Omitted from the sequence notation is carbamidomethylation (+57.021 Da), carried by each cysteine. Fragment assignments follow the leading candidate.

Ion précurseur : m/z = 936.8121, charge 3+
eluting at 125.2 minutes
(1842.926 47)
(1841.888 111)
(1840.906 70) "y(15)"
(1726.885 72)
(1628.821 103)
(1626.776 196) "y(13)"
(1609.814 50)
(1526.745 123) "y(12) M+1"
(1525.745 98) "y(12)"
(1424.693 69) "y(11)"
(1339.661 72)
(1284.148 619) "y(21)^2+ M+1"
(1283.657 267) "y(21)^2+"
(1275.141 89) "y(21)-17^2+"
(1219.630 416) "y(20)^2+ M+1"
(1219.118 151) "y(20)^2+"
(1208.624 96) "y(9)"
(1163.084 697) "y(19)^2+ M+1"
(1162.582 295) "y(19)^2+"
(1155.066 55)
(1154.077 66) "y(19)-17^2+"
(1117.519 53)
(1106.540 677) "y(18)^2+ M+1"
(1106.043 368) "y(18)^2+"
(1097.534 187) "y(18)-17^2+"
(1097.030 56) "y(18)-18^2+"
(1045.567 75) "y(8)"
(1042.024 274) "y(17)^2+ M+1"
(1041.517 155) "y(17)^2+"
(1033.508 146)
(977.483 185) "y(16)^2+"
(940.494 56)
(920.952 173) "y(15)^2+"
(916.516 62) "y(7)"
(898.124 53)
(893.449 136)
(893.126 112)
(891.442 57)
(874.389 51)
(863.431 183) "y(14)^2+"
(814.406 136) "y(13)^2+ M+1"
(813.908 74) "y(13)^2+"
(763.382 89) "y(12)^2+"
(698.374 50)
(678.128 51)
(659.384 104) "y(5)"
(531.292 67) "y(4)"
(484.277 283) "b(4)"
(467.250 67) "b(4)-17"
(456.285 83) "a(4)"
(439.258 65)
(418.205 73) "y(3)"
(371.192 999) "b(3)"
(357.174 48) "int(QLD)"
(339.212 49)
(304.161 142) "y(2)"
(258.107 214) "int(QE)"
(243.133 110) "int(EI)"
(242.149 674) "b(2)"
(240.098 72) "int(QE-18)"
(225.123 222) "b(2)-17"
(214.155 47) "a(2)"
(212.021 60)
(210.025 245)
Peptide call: IQEIIEQLDVTTSEYEKEKLNER at M+1 (confidence 60%); else IQEIIEQ[Deamidated]LDVTTSEYEKEKLNER (confidence 25%)
The 1 Da shift has two readings: isotope or deamidation.
From protein: 60 kDa heat shock protein, mitochondrial (HSPD1, P10809)
Taxon: Homo sapiens
Observed mass: 2807.414 Da (M+1 peak)

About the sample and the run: The study covers Homo sapiens and Mus musculus. Cleaved with trypsin. Spectra were acquired on Q Exactive.